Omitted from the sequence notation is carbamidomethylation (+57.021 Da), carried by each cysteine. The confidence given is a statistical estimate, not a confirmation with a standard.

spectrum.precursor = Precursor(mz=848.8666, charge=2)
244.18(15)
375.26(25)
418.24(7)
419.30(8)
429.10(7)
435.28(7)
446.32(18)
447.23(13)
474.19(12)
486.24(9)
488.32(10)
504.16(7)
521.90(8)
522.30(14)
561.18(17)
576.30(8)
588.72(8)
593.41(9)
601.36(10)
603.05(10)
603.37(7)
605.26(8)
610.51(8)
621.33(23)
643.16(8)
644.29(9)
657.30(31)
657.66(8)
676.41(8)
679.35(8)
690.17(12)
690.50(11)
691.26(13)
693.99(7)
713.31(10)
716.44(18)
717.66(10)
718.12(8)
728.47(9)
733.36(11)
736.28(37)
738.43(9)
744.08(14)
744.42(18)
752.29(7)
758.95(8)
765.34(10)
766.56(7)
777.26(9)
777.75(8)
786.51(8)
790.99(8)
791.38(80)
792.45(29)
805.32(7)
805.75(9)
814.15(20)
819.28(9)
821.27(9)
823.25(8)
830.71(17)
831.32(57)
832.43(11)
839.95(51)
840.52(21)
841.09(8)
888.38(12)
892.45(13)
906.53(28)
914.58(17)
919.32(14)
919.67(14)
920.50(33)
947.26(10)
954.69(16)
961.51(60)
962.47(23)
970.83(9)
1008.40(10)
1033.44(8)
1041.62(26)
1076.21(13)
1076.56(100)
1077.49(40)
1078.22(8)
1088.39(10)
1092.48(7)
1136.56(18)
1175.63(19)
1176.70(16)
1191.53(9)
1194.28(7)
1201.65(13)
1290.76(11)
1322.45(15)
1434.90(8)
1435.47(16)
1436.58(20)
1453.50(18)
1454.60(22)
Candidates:
  FDGSDVDGLTEDAMPK (firm, 99%)
Chemical formula: C71H109N17O29S
Theoretical neutral mass: 1695.7298 Da
Mass error: -6.6 ppm
Bond coverage: 11 of 15
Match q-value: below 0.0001
Protein match: 3-beta hydroxysteroid dehydrogenase/isomerase domain-containing protein (AB1Y20_007905, A0AB34IUT4)
Assignments:
- y2, 244.18
- y3, 375.26
- y4, 446.32
- y6, 690.50
- y7, 791.38
- y9, 961.51
- y10, 1076.56
- y11, 1175.63
- y12, 1290.76
- y14++, 718.12
- b5, 522.30
- b6, 621.33
- b7, 736.28
- b9, 906.53
- b11, 1136.56
- b14, 1453.50
- b5-H2O, 504.16
- b6-H2O, 603.37
- b9-H2O, 888.38
- a6, 593.41
- a8, 765.34
- p-H2O++, 839.95
- y7 iso1, 792.45
- y9 iso1, 962.47
- y10 iso1, 1077.49
- y11 iso1, 1176.70

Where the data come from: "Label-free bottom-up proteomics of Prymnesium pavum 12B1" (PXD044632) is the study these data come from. The sample derives from Prymnesium parvum. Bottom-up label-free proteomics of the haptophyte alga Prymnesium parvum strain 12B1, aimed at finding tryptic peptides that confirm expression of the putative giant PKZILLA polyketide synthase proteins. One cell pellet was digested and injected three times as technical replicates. The sample: strain: 12B1; material: lyophilized cell pellet; extract: tryptic peptides (urea/SDS lysate). Cleaved with trypsin. Tandem mass spectra were obtained on Orbitrap Fusion by means of CID fragmentation. Fragment masses are of low resolution, good to about 0.5 m/z.